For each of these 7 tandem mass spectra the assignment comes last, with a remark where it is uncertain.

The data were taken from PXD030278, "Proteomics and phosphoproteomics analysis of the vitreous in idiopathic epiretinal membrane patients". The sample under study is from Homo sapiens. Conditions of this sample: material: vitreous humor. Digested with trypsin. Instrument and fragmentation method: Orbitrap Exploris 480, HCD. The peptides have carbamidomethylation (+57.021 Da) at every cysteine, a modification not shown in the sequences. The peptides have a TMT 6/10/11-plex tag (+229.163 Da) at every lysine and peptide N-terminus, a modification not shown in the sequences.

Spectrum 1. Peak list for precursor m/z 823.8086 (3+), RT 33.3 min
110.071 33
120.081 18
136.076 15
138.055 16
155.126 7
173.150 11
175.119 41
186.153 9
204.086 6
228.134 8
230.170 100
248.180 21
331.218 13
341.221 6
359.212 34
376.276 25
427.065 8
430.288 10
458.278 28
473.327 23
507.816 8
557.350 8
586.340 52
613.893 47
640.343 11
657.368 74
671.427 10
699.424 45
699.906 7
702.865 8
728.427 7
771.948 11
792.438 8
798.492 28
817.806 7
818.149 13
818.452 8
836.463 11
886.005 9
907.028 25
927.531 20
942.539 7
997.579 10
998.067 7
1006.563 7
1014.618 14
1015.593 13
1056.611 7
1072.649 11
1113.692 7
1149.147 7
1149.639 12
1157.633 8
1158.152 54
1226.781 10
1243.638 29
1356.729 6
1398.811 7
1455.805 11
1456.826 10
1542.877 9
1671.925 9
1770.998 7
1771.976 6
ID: Q(+0.98)VQLVQ(+0.98)SGAEVRKPGASVR, 99%
Modified residues: deamidation on Q1 and deamidation on Q6
Species: Homo sapiens
Interpreted peaks: y1 (175.119), y11 (1398.811), y12++ (728.427), y13 (1542.877), y13++ (771.948), y14 (1671.925), y14++ (836.463), y15 (1770.998), y15++ (886.005), y17++ (1006.563), b1 (359.212), b2 (458.278), b3 (586.340), b4 (699.424), b5 (798.492), b6 (927.531), b13++ (942.539), y17-H2O++ (997.579), y17-NH3++ (998.067), a1 (331.218), a2 (430.288), a4 (671.427), precursor-H2O+++ (817.806), precursor-NH3+++ (818.149), tag ion (230.170)

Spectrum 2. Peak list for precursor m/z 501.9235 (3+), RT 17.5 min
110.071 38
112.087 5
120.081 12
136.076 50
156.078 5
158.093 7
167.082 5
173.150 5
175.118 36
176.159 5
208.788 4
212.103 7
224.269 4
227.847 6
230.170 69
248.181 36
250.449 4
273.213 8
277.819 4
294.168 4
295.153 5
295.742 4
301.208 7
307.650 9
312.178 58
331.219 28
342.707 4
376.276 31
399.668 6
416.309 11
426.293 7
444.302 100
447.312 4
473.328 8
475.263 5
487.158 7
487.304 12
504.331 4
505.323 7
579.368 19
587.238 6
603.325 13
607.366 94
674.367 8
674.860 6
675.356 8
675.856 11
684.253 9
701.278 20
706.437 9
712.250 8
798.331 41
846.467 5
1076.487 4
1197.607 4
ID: TLYVPNCDHR, 99%
Modified residues: only the fixed ones
Species: Homo sapiens
Interpreted peaks: y1 (175.118), y2 (312.178), y4 (587.238), y5 (701.278), y6 (798.331), y6++ (399.668), b1 (331.219), b2 (444.302), b3 (607.366), b4 (706.437), y1-NH3 (158.093), y2-H2O (294.168), y2-NH3 (295.153), y5-NH3 (684.253), b2-H2O (426.293), a2 (416.309), a3 (579.368), int PN (212.103), int PNCD (487.158), Imm-H (110.071), Imm-R-NH3 (112.087), Imm-Y (136.076), tag ion (230.170)

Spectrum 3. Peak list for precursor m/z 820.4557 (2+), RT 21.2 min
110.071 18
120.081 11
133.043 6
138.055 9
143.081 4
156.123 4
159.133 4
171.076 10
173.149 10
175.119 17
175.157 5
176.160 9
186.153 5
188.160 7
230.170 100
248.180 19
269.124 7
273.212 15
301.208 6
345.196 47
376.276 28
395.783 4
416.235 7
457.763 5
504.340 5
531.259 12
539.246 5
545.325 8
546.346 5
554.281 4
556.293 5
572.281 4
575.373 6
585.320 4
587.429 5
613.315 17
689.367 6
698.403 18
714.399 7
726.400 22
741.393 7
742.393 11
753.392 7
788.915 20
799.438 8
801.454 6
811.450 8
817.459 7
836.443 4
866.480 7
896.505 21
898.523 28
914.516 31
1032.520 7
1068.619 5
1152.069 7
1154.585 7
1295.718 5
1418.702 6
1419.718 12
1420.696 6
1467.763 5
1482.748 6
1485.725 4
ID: DPNGLPP(+15.99)EAQK, 60%; else DPNGLP(+15.99)PEAQK, 15%
Interpreted peaks for the first candidate: y1 (376.276), y2 (504.340), y3 (575.373), y5 (817.459), y6 (914.516), y6++ (457.763), y10 (1295.718), b1 (345.196), b3 (556.293), b4 (613.315), b5 (726.400), y6-H2O (896.505), a4 (585.320), a5 (698.403), precursor-H2O++ (811.450), int PNG (269.124), int PP(+15.99)EAQ (539.246), tag ion (230.170)

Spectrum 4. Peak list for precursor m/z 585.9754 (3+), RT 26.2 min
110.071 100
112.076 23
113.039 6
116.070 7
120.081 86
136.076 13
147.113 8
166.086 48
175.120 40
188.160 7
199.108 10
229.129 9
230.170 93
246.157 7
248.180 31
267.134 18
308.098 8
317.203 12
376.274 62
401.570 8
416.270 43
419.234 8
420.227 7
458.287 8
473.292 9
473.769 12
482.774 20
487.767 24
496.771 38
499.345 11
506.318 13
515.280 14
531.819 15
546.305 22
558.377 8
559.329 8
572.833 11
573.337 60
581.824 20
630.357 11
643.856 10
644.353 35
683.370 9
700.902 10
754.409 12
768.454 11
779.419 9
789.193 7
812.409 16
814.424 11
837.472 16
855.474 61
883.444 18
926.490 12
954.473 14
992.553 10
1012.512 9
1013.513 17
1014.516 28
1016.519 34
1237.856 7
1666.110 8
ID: SVPPSASHVAPTETF, 99%
Modified residues: only the fixed ones
Species: Homo sapiens
Interpreted peaks: y1 (166.086), y2 (267.134), b1 (317.203), b2 (416.270), b7 (855.474), b8++ (496.771), b9++ (546.305), b10++ (581.824), b7-H2O (837.472), b8-H2O++ (487.767), int PT (199.108), Imm-H (110.071), Imm-F (120.081), tag ion (230.170)

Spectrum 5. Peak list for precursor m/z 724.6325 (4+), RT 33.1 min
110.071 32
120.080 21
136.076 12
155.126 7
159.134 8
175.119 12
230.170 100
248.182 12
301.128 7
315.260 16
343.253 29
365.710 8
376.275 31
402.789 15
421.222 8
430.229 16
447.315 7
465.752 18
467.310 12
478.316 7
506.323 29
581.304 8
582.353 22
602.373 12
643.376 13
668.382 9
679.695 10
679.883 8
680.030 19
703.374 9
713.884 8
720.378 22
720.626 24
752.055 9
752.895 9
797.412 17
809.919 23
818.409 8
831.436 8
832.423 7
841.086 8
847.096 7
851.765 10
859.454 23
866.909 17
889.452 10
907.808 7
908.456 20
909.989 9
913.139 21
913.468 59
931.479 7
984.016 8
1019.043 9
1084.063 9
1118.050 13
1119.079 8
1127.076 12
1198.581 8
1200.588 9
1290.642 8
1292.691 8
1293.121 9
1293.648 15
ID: LYHSEAFTVNFGDTEEAKK, carrying a sodium ion in place of a proton (+21.982 Da) at an undetermined site, 90%
Species: Homo sapiens
Interpreted peaks: y1 (376.275), y3++ (402.789), y4++ (467.310), y6++ (582.353), y9++ (752.895), y10++ (809.919), y12++ (909.989), y14++ (1019.043), y14+++ (679.695), y16++ (1127.076), y17+++ (797.412), y18+++ (851.765), b1 (343.253), b2 (506.323), b3 (643.376), b4++ (365.710), b5 (859.454), b5++ (430.229), b6++ (465.752), b13++ (866.909), y16-H2O++ (1118.050), b5-H2O++ (421.222), a1 (315.260), a2 (478.316), precursor-NH3++++ (720.378), int YH (301.128), Imm-H (110.071), Imm-F (120.080), Imm-Y (136.076), tag ion (230.170), y14+++ M+1 (680.030), precursor-NH3++++ M+1 (720.626)

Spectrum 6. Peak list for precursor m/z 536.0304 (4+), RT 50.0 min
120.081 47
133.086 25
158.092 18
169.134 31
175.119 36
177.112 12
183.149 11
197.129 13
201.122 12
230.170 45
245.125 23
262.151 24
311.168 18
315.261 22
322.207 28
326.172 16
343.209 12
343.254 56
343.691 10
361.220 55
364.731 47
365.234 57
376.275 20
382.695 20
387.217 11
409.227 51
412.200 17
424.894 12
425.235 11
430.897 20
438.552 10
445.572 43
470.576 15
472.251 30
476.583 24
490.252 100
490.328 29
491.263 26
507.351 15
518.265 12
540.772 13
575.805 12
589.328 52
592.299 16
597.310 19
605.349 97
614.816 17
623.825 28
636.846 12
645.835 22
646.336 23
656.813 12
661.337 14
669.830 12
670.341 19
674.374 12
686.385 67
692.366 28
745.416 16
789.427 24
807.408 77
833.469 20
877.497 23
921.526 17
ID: not identified

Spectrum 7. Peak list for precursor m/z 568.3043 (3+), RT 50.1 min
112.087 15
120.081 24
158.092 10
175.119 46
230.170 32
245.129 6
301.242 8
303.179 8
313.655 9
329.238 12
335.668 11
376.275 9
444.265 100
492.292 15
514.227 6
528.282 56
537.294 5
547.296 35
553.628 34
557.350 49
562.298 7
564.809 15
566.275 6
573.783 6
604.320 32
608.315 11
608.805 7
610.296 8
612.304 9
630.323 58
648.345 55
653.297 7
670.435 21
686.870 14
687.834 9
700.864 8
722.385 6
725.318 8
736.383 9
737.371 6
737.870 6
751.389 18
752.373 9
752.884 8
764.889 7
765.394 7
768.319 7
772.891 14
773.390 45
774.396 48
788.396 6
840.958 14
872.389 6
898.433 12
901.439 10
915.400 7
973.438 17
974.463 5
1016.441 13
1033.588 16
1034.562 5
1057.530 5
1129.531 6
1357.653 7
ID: VDLITFDTPFAGR and a sodium ion in place of a proton (+21.982 Da), position not fixed by the fragments, 90%
Species: Homo sapiens
Interpreted peaks: y1 (175.119), y3 (303.179), y5 (547.296), y6 (648.345), y10++ (573.783), y11++ (630.323), y12++ (687.834), b1 (329.238), b2 (444.265), b3 (557.350), b4 (670.435), y1-NH3 (158.092), y7-NH3 (768.319), y8-NH3 (915.400), y9-NH3 (1016.441), y10-NH3 (1129.531), y12-NH3 (1357.653), a1 (301.242), precursor-H2O+++ (562.298), int PF (245.129), Imm-R-NH3 (112.087), Imm-F (120.081), tag ion (230.170)